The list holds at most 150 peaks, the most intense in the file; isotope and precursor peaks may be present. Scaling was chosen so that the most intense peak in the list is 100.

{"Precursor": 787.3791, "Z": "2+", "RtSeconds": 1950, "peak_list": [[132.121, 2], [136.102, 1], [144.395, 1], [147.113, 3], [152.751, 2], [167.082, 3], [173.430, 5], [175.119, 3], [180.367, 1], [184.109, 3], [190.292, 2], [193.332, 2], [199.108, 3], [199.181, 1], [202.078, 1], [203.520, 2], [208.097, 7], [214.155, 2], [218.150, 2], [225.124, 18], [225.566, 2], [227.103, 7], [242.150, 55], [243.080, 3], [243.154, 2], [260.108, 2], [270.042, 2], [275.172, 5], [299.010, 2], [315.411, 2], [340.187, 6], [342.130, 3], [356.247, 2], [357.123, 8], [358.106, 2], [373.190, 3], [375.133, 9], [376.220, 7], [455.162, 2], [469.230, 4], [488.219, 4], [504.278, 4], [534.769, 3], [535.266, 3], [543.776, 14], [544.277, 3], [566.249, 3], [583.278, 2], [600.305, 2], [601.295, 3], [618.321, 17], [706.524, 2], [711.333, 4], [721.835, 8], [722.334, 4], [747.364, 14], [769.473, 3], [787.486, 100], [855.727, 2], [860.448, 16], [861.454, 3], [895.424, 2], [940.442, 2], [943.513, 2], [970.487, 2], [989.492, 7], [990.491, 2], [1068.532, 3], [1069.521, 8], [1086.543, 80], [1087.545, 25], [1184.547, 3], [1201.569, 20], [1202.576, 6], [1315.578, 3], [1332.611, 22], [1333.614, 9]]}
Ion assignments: y1+ +K = 147.113; y2+ +A = 218.150; y3+ +G = 275.172; y4+ +T = 376.220; y5+ +Q = 504.278; y6+ +N = 618.321; y7+ +E = 747.364; y8+ +L = 860.448; y9+ +E = 989.492; y10+ +P = 1086.543; y10++ = 543.776; y11+ +D = 1201.569; y11++ = 601.295; y12+ +M = 1332.611; b2+ +IQ = 242.150; b3+ +M = 373.190; b4+ +D = 488.219; y6-H2O+ = 600.305; y10-H2O+ = 1068.532; y10-NH3+ = 1069.521; y10-H2O++ = 534.769; y10-NH3++ = 535.266; y11-NH3+ = 1184.547; y12-NH3+ = 1315.578; y13-H2O++ = 721.835; b2-NH3+ = 225.124; a2+ = 214.155; PE-CO internal = 199.108; PE internal = 227.103; QM internal = 260.108; PEL internal = 340.187; DPE internal = 342.130; QMD internal = 375.133; PELE internal = 469.230; PELENQ internal = 711.333; b2+ isotope = 243.154; y10++ isotope = 544.277; y13-H2O++ isotope = 722.334; y8+ isotope = 861.454; y9+ isotope = 990.491; y10+ isotope = 1087.545; y11+ isotope = 1202.576; y12+ isotope = 1333.614
Top candidate: IQMDPELENQTGAK, 0.99
Monoisotopic mass: 1572.7454 Da
Mass error: -1.1 ppm
From protein: Formate dehydrogenase, mitochondrial (BVRB_4g096300, A0A0J8BAX7)
Protein positions: 233-246
Species: Beta vulgaris
Precursor neutral mass: 1572.744 Da
Residues whose order the peaks leave open: I1-Q2

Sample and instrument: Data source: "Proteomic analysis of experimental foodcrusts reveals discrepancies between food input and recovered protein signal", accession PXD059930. Proteins were subjected to digestion with trypsin. Instrument: Orbitrap Fusion; fragmentation: HCD.